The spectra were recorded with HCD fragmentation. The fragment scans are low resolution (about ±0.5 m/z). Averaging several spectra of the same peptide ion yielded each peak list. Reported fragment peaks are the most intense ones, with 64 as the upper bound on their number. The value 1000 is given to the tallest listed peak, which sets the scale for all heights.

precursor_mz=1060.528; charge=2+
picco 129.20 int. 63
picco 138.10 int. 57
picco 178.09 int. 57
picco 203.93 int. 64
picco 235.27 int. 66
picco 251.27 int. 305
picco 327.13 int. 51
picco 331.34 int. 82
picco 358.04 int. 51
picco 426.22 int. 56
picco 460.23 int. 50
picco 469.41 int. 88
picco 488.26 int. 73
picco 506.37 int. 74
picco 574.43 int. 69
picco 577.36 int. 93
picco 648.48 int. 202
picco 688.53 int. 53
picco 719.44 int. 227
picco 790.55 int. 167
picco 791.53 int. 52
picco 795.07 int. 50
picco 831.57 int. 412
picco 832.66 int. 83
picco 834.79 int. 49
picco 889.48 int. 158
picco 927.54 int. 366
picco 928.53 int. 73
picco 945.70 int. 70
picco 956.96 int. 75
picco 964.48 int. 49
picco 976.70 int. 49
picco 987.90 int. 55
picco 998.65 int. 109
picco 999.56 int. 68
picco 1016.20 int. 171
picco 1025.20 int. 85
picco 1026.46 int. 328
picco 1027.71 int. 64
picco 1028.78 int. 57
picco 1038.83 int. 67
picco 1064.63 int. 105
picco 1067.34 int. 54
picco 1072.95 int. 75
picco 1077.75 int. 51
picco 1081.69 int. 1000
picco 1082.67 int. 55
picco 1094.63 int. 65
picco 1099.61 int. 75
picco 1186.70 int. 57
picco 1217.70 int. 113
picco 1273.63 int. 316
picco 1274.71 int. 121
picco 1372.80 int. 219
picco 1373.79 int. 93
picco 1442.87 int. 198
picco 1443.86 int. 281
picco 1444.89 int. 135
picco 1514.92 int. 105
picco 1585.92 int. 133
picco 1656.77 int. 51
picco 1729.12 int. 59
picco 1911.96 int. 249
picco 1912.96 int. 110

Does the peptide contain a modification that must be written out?
None to report.

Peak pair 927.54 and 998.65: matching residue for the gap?
Between the peaks lies a gap of 71.11, matching alanine (A), for which the residue mass is 71.04.

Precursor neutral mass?
M = (m/z − 1.00728) × 2 = 2119.041 Da.

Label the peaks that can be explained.
m/z 574.43: y6
m/z 688.53: y7 +N
m/z 927.54: y10 +PAA
m/z 998.65: y11 +A
m/z 1099.61: y12 +T
m/z 1186.70: y13 +S
m/z 1273.63: y14 +S
m/z 1372.80: y15 +V
m/z 1443.86: y16 +A
m/z 1514.92: y17 +A
m/z 1585.92: y18 +A
m/z 1911.96: y22
m/z 1025.20: y23^2 +H
m/z 460.23: y5-NH3
m/z 1081.69: y12-H2O
m/z 1016.20: y23-H2O^2
m/z 1094.63: a13
m/z 928.53: y10 isotope
m/z 999.56: y11 isotope
m/z 1274.71: y14 isotope
m/z 1373.79: y15 isotope
m/z 1444.89: y16 isotope
m/z 1912.96: y22 isotope

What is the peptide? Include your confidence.
AHPSAAAAAVSSTAPAANPSSGAR
Probability correct: 99%

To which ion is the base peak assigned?
Peak m/z 1081.69 -> y12-H2O: the last 12 residues (TAPAANPSSGAR), charge 1+ after loss of water.

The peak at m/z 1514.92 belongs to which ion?
The signal at m/z 1514.92 is annotated y17: the last 17 residues (AAVSSTAPAANPSSGAR), charge 1+.

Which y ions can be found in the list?
y6, y7, y10, y11, y12, y13, y14, y15, y16, y17, y18, y22 and y23.